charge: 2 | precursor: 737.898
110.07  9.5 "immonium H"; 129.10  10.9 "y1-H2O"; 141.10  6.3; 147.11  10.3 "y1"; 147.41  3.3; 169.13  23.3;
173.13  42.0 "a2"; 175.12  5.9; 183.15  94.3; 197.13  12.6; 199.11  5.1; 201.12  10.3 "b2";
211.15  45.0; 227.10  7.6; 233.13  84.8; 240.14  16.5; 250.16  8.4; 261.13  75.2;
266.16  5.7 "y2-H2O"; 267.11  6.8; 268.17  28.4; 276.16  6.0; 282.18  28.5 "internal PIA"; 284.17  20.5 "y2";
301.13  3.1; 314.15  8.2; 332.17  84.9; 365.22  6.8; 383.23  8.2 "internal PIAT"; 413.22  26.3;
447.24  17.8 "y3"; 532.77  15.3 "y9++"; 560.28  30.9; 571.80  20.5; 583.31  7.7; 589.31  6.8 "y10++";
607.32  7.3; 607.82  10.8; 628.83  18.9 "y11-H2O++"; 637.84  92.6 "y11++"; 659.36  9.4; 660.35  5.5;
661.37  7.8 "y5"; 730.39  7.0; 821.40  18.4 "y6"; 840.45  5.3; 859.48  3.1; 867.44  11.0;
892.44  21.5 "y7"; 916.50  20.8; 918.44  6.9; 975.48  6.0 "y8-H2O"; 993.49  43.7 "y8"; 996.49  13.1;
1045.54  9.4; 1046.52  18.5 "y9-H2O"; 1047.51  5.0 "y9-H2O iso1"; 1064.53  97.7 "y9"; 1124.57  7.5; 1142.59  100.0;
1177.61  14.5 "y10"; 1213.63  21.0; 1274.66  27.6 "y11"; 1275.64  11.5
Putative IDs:
#1 SIPIATAC(cam)TIYHK - high, 99%
Modifications: carbamidomethylation on C8 | Chemical formula: C66H107N17O19S | Matched intensity: 39% | Bonds covered: 10 of 12 | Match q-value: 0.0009 | Measured neutral mass: 1473.781 Da | Residues the ladder does not order: S1-I2, T9-I10
Probable co-eluting peptide: M(ox)IAPEGSLVFHEK, 2+, precursor 737.38. Ions: b2 261.13, y2 276.16, b3 332.17, y3 413.22, y4 560.28, y5 659.36, y7 859.48, y8 916.50, y9 1045.54, y10 1142.59, y11 1213.63

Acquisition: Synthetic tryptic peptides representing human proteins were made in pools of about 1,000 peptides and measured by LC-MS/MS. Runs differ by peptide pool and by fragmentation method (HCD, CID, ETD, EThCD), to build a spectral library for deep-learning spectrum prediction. The sample: run type: standard; material: synthetic tryptic peptide pool. Which instrument and fragmentation? Orbitrap Fusion ETD and HCD. Sample: chemically synthesised peptides.